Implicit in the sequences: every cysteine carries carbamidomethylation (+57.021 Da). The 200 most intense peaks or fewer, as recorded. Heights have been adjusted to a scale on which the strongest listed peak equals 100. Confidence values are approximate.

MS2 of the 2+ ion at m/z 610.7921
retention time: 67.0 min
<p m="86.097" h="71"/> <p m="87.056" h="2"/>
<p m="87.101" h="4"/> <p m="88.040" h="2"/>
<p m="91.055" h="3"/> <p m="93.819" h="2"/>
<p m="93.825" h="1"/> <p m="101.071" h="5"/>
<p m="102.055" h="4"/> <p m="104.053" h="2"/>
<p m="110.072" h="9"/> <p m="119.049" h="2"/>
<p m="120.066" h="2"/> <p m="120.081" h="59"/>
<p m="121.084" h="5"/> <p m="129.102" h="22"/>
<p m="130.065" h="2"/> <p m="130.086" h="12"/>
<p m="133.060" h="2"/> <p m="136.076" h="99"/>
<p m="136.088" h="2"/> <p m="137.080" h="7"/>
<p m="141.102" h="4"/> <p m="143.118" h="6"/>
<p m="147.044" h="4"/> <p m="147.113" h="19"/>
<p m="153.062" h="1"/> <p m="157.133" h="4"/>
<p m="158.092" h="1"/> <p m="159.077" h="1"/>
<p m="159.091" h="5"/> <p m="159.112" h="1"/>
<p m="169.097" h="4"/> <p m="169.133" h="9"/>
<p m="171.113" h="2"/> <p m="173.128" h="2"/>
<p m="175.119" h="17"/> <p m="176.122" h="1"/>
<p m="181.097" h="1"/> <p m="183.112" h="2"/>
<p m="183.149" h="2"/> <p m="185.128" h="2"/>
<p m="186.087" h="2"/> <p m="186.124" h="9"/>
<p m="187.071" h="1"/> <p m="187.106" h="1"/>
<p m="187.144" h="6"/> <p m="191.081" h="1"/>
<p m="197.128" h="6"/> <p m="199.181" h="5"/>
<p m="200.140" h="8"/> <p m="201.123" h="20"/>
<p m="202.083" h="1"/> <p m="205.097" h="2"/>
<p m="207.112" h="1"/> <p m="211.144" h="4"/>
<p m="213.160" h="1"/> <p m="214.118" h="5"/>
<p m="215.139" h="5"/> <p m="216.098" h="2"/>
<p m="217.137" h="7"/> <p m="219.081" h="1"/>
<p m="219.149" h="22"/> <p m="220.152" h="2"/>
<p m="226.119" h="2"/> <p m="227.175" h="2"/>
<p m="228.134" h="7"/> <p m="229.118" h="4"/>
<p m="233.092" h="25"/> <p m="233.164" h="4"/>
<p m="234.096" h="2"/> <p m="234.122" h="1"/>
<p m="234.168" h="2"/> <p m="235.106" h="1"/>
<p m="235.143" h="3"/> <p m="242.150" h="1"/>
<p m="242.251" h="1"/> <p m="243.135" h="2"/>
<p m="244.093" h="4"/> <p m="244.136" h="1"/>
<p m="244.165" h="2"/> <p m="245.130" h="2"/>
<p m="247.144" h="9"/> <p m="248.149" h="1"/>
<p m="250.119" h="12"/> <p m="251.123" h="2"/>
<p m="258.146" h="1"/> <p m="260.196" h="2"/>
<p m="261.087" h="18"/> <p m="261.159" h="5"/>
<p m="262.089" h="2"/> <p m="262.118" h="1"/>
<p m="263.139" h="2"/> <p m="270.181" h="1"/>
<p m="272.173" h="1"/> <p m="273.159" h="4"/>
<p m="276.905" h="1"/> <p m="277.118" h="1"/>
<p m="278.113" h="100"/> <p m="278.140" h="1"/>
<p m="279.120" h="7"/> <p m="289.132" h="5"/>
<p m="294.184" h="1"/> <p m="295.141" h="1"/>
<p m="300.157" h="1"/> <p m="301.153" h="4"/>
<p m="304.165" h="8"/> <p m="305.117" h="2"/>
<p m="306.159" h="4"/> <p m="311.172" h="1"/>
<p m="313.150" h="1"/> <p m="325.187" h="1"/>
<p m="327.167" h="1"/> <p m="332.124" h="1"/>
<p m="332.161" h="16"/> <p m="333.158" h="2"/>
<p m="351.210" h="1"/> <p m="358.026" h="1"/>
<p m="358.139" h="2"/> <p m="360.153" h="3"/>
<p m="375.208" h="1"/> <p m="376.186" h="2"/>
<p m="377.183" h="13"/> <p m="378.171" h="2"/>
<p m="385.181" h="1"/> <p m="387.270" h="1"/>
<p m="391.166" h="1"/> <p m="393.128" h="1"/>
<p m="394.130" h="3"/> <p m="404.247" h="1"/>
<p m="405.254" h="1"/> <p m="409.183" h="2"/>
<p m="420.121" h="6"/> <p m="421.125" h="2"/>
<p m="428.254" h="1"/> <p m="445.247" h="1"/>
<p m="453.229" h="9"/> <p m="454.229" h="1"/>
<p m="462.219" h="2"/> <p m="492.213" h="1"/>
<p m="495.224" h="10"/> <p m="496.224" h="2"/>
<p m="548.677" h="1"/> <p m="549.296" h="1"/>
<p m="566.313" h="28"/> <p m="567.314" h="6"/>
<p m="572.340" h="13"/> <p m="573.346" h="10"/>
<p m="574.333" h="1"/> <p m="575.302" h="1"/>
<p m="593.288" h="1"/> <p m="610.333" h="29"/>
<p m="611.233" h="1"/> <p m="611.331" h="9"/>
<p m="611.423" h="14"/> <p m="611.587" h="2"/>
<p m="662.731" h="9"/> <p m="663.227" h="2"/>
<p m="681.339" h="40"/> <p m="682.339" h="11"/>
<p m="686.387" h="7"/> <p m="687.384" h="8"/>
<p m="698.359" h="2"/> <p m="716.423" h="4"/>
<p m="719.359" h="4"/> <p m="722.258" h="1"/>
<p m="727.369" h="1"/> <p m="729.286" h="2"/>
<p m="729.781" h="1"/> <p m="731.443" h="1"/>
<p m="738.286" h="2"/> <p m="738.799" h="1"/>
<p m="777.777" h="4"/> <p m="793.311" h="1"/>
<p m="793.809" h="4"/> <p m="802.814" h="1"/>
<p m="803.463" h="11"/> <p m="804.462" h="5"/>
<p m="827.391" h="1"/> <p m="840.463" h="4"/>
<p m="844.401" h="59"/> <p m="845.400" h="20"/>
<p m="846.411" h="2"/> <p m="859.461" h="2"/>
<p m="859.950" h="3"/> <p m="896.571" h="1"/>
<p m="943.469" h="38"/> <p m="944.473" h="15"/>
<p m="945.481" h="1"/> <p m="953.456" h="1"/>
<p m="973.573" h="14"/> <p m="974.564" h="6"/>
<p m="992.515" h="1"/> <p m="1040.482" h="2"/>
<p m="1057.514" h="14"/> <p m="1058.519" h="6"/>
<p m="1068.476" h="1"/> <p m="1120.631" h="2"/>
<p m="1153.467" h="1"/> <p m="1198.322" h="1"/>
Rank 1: YNVYDLFMR
Confidence in the match: 0.99
Alternative assignments: none in contention
PTMs: none
Monoisotopic mass: 1219.5696 Da
Precursor mass error: +0.1 ppm
Explained intensity: 56%
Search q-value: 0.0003
Protein: DnaJ homolog subfamily A member 1 (PSYICH_LOCUS5665, A0A9P0CVB0)
Position in protein: 258-266
Organism: Psylliodes chrysocephalus
Labelled peaks:
b2 278.113
immonium Y 136.076
immonium L/I 86.097
y6 844.401
immonium F 120.081
y5 681.339
y7 943.469
y4 566.313
internal-DL-CO 201.123
y6 isotope 845.400
b2-NH3 261.087
y1 175.119
y7 isotope 944.473
y8 1057.514
b3 377.183
a2 250.119
y5 isotope 682.339
y3 453.229
internal-NV-CO 186.124
immonium Y isotope 137.080
y8 isotope 1058.519
y4 isotope 567.314
immonium F isotope 121.084
internal-NV 214.118
y2-NH3 289.132
internal-LF 261.159
y2 306.159
internal-LF-CO 233.164
internal-DL 229.118
immonium L/I isotope 87.101
b3-NH3 360.153
internal-VY-CO 235.143
internal-DLF 376.186
immonium D 88.040
immonium M 104.053
immonium N 87.056
y8-NH3 1040.482
a2 isotope 251.123
internal-LF-CO isotope 234.168
internal-VY 263.139
b2-NH3 isotope 262.089
y6 2nd isotope 846.411
y3 isotope 454.229
y1 isotope 176.122
y7 2nd isotope 945.481
y1-NH3 158.092

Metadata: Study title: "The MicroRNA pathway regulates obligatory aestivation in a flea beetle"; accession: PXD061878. The sample was sourced from Psylliodes chrysocephalus. Conditions of this sample: material: whole body, adult females (pool of 4). Proteolytic enzyme: trypsin. Instrument and fragmentation method: Q Exactive, HCD.